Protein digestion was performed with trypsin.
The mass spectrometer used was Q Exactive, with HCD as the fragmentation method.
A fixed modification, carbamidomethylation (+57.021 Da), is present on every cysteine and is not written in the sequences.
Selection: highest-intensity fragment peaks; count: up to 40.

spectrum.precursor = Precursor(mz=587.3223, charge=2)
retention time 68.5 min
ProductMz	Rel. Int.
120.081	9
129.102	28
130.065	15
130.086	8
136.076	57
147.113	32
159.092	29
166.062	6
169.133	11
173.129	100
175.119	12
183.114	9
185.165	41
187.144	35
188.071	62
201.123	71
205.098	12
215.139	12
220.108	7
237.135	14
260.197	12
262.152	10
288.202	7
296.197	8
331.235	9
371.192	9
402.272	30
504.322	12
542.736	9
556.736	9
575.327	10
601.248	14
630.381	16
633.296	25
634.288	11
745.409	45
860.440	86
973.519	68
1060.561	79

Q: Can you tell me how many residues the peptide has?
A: 11 amino acid residues.

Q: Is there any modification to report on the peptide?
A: No modification to report.

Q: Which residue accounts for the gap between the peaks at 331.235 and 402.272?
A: The interval measures 71.037 and matches alanine (A), residue mass 71.037.

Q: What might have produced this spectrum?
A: ISLDDLDAALK 99%

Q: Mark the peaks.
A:
  129.102 y1-H2O+
  130.086 y1-NH3+
  147.113 y1+
  173.129 a2+
  183.114 b2-H2O+
  201.123 b2+
  260.197 y2+
  296.197 b3-H2O+
  331.235 y3+
  371.192 internal-LDAA
  402.272 y4+
  630.381 y6+
  745.409 y7+
  860.440 y8+
  973.519 y9+
  1060.561 y10+

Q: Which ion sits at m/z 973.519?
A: The peak at m/z 973.519 belongs to y9+, i.e. the last 9 residues (LDDLDAALK), charge 1+.

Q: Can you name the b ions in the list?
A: b2.

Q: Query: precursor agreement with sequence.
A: theoretical_mz=587.3217; error=+1.0 ppm.